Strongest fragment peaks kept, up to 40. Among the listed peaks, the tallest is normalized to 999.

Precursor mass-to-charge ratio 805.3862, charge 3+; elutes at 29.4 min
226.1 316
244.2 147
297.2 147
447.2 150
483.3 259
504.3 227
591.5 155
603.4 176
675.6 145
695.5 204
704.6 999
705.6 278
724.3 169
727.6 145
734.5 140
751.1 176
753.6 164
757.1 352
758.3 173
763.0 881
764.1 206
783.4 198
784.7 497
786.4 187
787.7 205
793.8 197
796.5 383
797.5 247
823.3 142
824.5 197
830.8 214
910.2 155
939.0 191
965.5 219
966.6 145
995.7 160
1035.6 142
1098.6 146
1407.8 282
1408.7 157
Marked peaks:
447.2 y_5
504.3 y_6 +G
603.4 y_7 +V
965.5 y_11
483.3 y_11 2+
591.5 y_13 2+ +TD
1407.8 y_15 +PE
704.6 y_15 2+
830.8 y_18 2+ +GPV
910.2 y_20 2+ +GT
995.7 y_22 2+ +NG
763.0 y_25 3+ +PQA
786.4 y_26 3+ +A
226.1 b_3 +GAP
695.5 y_15-H2O 2+
966.6 y_11 isotope
1408.7 y_15 isotope
Shortlist: {"GAPQANGGTGPVPETDGPHAVGASGGR": "90%"}
Mods: none | Precursor error: -0.1 ppm | Share of listed intensity explained: 51% | From protein: Uncharacterized protein (TGME49_313270, S8G2W7) | Organism: Toxoplasma gondii | Precursor neutral mass: 2413.137 Da | Residues the ladder does not order: Q4-A5, N6-G7, G8-T9, G10-V12, P13-E14, T15-D16, G17-A20, A23-R27

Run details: The sample was prepared from Toxoplasma gondii. Proteins were digested with trypsin. Measurements were performed with Orbitrap Eclipse as the instrument. MS2 resolution: low (0.5 m/z tolerance).